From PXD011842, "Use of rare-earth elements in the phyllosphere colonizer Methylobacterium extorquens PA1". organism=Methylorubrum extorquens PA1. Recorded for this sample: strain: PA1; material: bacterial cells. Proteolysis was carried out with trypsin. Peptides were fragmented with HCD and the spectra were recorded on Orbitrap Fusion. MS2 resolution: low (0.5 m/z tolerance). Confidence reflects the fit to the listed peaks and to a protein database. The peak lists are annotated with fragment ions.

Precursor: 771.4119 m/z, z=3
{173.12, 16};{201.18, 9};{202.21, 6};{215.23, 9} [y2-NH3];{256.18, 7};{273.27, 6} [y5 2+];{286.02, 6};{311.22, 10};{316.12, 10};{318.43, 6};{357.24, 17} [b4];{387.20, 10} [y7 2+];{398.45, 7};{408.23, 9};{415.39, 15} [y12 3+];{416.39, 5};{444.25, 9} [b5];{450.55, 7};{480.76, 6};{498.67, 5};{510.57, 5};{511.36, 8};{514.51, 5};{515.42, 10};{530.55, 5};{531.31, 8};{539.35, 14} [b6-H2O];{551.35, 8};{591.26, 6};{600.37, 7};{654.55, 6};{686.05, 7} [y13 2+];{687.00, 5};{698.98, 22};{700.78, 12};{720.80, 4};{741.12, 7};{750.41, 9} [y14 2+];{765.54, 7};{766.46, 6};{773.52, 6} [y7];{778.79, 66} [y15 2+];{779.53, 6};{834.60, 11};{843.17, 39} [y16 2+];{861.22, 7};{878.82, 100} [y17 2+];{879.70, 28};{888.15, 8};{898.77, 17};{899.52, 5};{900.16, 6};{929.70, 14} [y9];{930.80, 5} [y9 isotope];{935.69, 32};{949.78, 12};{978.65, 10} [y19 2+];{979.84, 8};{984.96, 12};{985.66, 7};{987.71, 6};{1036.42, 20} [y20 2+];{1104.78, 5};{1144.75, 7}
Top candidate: AGLDSLAEGQQVTLGVVEGQKGR
P(correct): 99%
Calculated mass: 2311.2132 Da
Error: +0.3 ppm